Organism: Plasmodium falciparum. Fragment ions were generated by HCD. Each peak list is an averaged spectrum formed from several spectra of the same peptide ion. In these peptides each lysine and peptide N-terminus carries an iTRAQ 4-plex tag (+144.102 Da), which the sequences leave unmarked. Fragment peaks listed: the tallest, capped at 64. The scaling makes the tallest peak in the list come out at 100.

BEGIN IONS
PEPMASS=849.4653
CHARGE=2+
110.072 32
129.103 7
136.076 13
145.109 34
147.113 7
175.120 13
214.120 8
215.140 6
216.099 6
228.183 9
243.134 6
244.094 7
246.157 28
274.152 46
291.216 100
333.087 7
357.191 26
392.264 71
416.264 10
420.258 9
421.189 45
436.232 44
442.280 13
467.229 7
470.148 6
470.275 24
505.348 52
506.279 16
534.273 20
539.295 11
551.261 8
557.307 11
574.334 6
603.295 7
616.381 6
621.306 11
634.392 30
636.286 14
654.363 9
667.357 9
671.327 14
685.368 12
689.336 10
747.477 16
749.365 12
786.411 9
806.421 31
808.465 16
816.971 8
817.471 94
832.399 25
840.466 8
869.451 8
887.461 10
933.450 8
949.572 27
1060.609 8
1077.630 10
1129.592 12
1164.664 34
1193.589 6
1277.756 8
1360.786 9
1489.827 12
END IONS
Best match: EM(+15.99)ISQTTLELTK (99%)
Formula: C67[13C]6H128N16[15N]2O25S
Monoisotopic mass: 1696.9161 Da
Backbone bonds with an ion: 10 of 11
Order taken from the database: none
Ions assigned: 291.216 -> y1; 392.264 -> y2; 505.348 -> y3; 634.392 -> y4; 747.477 -> y5; 949.572 -> y7; 1077.630 -> y8; 1164.664 -> y9; 1277.756 -> y10; 274.152 -> b1; 421.189 -> b2; 534.273 -> b3; 621.306 -> b4; 749.365 -> b5; 1193.589 -> b9; 616.381 -> y4-H2O; 1060.609 -> y8-NH3; 1360.786 -> y11-CH4SO; 357.191 -> b2-CH4SO; 470.275 -> b3-CH4SO; 557.307 -> b4-CH4SO; 603.295 -> b4-H2O; 685.368 -> b5-CH4SO; 786.411 -> b6-CH4SO; 832.399 -> b6-H2O; 887.461 -> b7-CH4SO; 933.450 -> b7-H2O; 1129.592 -> b9-CH4SO; 246.157 -> a1; 506.279 -> a3; 817.471 -> p-CH4SO++; 840.466 -> p-H2O++; 215.140 -> int TL; 216.099 -> int SQ; 243.134 -> int LE; 145.109 -> intact tag